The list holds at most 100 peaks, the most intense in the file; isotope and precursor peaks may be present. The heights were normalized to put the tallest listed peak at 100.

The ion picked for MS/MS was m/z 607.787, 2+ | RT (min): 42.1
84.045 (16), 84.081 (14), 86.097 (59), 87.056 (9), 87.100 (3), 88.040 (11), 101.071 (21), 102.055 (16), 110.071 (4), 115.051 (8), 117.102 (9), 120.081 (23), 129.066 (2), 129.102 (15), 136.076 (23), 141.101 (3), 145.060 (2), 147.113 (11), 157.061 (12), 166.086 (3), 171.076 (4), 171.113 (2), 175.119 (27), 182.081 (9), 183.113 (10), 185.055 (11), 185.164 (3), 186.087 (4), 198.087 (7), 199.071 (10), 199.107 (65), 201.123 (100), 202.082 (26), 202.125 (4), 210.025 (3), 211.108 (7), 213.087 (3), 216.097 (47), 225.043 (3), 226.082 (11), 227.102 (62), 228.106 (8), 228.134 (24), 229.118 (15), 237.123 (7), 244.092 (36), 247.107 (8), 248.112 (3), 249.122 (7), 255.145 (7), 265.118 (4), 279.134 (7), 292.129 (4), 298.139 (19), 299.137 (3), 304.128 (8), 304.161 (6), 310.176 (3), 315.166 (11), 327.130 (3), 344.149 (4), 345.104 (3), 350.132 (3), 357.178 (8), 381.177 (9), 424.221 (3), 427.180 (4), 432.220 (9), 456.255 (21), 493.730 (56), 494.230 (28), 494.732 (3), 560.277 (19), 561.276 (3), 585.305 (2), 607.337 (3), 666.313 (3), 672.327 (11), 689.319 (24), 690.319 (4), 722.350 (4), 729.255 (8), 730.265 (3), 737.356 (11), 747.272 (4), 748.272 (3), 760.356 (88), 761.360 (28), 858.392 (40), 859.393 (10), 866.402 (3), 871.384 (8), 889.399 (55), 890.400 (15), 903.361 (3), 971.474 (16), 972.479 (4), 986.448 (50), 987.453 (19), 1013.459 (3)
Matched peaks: 175.119 y1 +R; 304.161 y2 +E; 432.220 y3 +Q; 560.277 y4 +Q; 689.319 y5 +E; 760.356 y6 +A; 889.399 y7 +E; 986.448 y8 +P; 493.730 y8++; 229.118 b2 +DL; 871.384 y7-H2O; 211.108 b2-H2O; 88.040 a1; 201.123 a2; 298.139 internal PEA; 427.180 internal PEAE; 84.045 imm(E-H2O); 86.097 imm(L/I); 101.071 imm(Q); 102.055 imm(E); 87.100 imm(L/I) isotope; 202.125 a2 isotope; 494.230 y8++ isotope; 494.732 y8++ 2nd isotope; 561.276 y4 isotope; 690.319 y5 isotope; 761.360 y6 isotope; 890.400 y7 isotope; 987.453 y8 isotope
Call: DLPEAEQQER (confidence 0.99)
Molecular formula: C49H79N15O21
Explained intensity: 49%
Source protein: 26S proteasome non-ATPase regulatory subunit 13 (psmd13, Q7ZU69)
Position in protein: 189-198
Stretches of unproven order: D1-L2

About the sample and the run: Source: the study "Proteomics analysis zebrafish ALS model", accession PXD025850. Organism(s): Danio rerio. Proteomics of 6 day old zebrafish larvae comparing a stable C9orf72 knockdown line (C9-miR, synthetic miRNA) with wild-type siblings. The study asks how reduced C9orf72 function alters the larval proteome in an ALS/FTD model. Sample details: material: whole larvae; time: 6 days post fertilization. Protein cleavage by trypsin. Analysis was carried out on Q Exactive.